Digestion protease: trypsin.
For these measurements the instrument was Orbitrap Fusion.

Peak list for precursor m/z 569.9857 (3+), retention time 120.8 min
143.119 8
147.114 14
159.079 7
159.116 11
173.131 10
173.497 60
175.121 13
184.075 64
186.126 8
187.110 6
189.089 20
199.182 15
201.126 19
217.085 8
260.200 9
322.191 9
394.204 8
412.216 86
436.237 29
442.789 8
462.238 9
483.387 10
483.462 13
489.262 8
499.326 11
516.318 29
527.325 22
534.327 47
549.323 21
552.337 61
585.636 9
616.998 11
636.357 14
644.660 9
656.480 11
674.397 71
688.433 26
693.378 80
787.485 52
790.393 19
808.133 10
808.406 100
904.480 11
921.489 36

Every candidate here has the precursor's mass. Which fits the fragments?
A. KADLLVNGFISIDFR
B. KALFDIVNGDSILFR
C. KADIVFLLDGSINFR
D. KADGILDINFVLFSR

C, sequence KADIVFLLDGSINFR.

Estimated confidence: confident, 99%
Peak labels: 173.131 internal-SI-CO, 175.121 y1+, 201.126 internal-SI, 322.191 y2+, 436.237 y3+, 462.238 internal-SINF, 527.325 b5+, 549.323 y4+, 636.357 y5+, 674.397 b6+, 693.378 y6+, 787.485 b7+, 790.393 y7-H2O+, 808.406 y7+, 921.489 y8+